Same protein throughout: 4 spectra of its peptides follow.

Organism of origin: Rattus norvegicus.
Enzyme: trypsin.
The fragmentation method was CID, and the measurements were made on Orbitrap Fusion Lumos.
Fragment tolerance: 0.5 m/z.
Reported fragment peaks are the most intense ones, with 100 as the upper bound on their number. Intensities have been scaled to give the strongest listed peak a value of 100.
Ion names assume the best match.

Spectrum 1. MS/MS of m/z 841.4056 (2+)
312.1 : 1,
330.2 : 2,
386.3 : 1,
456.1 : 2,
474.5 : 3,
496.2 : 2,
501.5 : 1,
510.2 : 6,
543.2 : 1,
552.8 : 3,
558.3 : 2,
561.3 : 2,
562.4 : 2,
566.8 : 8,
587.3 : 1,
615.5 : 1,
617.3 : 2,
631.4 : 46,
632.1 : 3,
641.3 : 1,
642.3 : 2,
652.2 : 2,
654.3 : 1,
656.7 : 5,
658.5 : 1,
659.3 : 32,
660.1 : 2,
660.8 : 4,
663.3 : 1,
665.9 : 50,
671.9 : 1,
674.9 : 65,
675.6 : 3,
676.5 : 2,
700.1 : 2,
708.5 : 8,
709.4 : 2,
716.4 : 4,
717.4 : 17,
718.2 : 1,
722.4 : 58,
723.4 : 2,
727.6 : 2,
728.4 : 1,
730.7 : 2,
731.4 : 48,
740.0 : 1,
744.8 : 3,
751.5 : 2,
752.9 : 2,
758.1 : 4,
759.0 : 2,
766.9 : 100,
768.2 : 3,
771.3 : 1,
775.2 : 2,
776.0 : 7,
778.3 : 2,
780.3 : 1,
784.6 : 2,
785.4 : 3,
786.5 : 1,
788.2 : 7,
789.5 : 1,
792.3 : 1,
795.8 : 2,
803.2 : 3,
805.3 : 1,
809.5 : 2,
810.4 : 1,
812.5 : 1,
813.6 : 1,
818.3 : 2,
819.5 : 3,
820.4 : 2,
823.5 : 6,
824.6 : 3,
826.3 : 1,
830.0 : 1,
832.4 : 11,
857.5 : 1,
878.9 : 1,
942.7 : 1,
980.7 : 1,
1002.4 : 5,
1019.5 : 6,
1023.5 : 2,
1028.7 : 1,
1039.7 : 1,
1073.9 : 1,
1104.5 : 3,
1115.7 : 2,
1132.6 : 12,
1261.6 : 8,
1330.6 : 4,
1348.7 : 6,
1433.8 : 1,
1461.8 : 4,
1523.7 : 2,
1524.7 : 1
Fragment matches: 659.3 b4; 1019.5 b7; 1132.6 b8; 566.8 b8++; 1261.6 b9; 1348.7 b10; 674.9 b10++; 1461.8 b11; 731.4 b11++; 766.9 b12++; 716.4 y7-H2O; 717.4 y7-NH3; 642.3 b4-NH3; 1002.4 b7-NH3; 1330.6 b10-H2O; 665.9 b10-H2O++; 722.4 b11-H2O++; 1104.5 a8; 631.4 a4 or b9++; 832.4 parent-H2O++; 660.1 b4 isotope; 718.2 y7-NH3 isotope
Best candidate: [+229.1629]-RGTDEC[+57.0215]AIESIAM - 99%

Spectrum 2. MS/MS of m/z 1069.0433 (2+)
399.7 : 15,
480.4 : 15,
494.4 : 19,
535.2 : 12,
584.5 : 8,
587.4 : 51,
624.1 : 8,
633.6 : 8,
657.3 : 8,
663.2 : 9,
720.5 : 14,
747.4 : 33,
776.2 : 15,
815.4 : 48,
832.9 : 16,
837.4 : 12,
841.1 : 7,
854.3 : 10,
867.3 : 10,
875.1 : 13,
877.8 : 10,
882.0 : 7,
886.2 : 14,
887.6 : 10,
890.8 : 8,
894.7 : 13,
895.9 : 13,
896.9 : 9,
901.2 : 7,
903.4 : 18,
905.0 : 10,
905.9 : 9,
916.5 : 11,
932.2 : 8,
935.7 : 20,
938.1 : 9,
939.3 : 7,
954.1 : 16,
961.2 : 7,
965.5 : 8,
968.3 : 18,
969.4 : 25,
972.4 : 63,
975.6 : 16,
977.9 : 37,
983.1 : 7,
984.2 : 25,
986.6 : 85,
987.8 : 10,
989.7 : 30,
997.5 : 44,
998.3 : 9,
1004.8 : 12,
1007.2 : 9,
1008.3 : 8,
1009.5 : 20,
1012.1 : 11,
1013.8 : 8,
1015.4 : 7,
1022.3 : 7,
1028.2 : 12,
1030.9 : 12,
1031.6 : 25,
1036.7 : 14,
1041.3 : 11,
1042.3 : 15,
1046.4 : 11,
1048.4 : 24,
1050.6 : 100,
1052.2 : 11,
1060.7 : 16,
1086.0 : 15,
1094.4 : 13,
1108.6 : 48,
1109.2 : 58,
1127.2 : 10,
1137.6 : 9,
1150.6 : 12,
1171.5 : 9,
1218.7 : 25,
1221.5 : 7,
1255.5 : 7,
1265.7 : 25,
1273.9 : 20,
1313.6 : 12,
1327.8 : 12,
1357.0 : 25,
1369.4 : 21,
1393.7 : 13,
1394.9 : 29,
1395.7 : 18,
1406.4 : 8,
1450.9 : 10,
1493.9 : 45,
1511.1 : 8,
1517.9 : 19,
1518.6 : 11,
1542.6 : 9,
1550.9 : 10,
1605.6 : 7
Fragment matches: 1221.5 y11; 815.4 b3; 916.5 b4; 1265.7 b7; 1394.9 b8; 1493.9 b9; 747.4 b9++; 986.6 b14++; 587.4 b1 or y5; 1150.6 b6 or y10; 1550.9 b10 or y14; 1395.7 b8 isotope
Best candidate: [+229.1629]-K[+229.1629]LDTAYDEVGNSGYF - 99%

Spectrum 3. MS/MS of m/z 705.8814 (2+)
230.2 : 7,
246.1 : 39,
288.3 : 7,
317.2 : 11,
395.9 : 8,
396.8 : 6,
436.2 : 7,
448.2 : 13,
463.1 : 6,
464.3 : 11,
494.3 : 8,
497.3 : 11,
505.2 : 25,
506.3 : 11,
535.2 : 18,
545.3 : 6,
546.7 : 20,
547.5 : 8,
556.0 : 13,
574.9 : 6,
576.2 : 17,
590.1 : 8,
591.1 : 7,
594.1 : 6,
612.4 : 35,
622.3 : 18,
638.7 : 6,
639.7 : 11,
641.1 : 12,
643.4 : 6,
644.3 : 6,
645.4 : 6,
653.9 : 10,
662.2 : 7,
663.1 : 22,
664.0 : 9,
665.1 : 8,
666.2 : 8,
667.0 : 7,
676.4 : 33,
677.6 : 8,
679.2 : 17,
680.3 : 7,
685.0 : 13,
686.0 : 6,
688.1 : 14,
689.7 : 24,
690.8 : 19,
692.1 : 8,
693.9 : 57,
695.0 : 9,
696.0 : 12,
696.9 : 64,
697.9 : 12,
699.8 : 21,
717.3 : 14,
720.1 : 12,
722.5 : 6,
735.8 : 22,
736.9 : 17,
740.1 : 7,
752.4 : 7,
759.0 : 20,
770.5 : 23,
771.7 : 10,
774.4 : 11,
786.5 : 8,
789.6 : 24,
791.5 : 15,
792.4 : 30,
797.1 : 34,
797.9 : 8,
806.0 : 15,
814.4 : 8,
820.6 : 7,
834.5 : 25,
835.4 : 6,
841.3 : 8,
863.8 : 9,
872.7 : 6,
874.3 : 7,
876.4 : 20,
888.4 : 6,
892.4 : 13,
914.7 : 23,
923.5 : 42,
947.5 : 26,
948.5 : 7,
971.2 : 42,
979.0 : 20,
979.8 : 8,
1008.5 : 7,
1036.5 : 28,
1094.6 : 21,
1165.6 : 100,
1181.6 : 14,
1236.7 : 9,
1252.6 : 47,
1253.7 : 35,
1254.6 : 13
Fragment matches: 246.1 y2; 676.4 y6; 789.6 y7; 876.4 y8; 947.5 y9; 1094.6 y10; 317.2 b1; 464.3 b2; 535.2 b3; 622.3 b4; 792.4 b6; 923.5 b7; 1036.5 b8; 1165.6 b9; 1236.7 b10; 717.3 b5-H2O; 774.4 b6-H2O; 436.2 a2; 1008.5 a8; 696.9 parent-H2O++; 948.5 y9 isotope
Best candidate: [+229.1629]-SFASLGMLEAR - 99%

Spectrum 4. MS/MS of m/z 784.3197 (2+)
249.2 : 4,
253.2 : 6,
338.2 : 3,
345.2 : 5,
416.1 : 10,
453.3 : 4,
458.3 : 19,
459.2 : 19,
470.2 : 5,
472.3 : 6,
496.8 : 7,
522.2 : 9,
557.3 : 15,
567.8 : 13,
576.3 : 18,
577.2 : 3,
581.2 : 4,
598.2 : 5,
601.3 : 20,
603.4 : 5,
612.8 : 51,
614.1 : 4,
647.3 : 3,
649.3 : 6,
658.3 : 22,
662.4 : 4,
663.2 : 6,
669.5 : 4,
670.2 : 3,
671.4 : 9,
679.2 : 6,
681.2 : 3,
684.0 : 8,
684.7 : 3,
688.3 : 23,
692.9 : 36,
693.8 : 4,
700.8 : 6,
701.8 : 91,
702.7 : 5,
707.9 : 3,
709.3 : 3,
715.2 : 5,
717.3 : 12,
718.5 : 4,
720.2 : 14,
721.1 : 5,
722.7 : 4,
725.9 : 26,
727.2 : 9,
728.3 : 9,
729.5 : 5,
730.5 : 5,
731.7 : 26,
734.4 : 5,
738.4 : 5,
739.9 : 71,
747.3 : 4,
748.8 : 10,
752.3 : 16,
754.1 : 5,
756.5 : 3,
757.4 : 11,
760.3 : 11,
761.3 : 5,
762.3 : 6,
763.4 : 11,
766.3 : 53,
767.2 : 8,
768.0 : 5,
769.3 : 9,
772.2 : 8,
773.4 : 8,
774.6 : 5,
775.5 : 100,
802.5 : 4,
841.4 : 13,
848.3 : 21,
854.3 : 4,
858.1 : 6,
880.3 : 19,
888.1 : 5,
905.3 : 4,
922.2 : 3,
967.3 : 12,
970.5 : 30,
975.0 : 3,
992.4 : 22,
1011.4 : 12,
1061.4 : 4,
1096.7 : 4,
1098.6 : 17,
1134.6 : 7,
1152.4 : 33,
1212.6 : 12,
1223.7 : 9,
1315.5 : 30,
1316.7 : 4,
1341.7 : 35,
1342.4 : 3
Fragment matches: 253.2 y2; 416.1 y3; 663.2 y5; 720.2 y6; 880.3 y7; 967.3 y8; 472.3 b2; 601.3 b3; 688.3 b4; 848.3 b5; 905.3 b6; 992.4 b7; 1152.4 b8; 1315.5 b9; 671.4 b4-NH3; 775.5 parent-H2O++; 721.1 y6 isotope; 1316.7 b9 isotope
Best candidate: [+229.1629]-NQESC[+57.0215]GSC[+57.0215]YSF - 99%

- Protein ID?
  Dipeptidyl peptidase 1 (Ctsc, P80067).

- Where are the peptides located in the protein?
  KLDTAYDEVGNSGYF (70-84), NQESCGSCYSF (250-260), SFASLGMLEAR (259-269), RGTDECAIESIAM (442-454).

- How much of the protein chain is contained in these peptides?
  They cover 10% of the protein, 48 of its 462 residues.